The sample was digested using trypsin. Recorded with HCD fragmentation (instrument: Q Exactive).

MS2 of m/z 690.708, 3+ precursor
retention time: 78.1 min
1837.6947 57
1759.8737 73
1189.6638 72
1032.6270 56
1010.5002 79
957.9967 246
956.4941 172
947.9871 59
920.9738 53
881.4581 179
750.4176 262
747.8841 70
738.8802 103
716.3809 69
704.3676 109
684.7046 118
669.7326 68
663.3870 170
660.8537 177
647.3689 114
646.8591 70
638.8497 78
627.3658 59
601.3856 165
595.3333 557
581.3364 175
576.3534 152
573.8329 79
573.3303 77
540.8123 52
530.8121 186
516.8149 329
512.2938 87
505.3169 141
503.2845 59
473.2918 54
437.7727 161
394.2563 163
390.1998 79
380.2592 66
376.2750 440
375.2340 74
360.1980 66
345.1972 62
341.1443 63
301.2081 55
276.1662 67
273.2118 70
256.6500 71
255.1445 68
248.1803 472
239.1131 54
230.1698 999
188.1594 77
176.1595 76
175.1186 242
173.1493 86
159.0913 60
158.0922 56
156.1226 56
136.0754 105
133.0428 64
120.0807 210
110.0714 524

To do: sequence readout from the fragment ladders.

The precursor, m/z 690.708 with charge state 3+, has neutral mass 2069.102 Da.

Reading the y ions from the C-terminus, with water plus a proton (19.018) as the start:
y1 376.2750: +357.2572 = K(+229.16)
y2 505.3169: +129.0419 = E
y3 576.3534: +71.0365 = A
y4 663.3870: +87.0336 = S
y5 750.4176: +87.0306 = S
y6 881.4581: +131.0405 = M
y7 1010.5002: +129.0421 = E
Intact peptide (MH+) less the final y ion: 1059.61 = a stretch of undetermined residues

Beginning at a proton (1.007), read the b ions from the N-terminus:
b1 301.2081: +300.2008 = A with the terminal +229.16
b(n) 1189.6638: +888.4557 = a stretch of undetermined residues

Across the two ladders, b 301.2081 to the complement of y 1010.5002: 759.41 = a stretch of undetermined residues

Putting the steps together: (+229.16)-A[759.41 Da]EMSSAEK(+229.16). This is not a full sequence.

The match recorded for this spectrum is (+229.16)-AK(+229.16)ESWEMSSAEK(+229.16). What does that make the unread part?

759.41: K(+229.16)ESW, 759.412 by calculation
Whole peptide: calculated 2069.107 Da, measured 2069.102.

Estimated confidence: 0.99
Assigned peaks: 230.1698 whole tag, 595.3333 b6(2+), 376.2750 y1, 750.4176 y5, 530.8121 b5(2+), 881.4581 y6, 660.8537 b7(2+), 663.3870 y4, 394.2563 b3(2+), 437.7727 b4(2+), 576.3534 y3, 505.3169 y2, 684.7046 p-H2O(3+), 704.3676 b8(2+), 738.8802 b9-H2O(2+), 1010.5002 y7, 1189.6638 b6, 273.2118 a1, 747.8841 b9(2+), 159.0913 imm(W), 301.2081 b1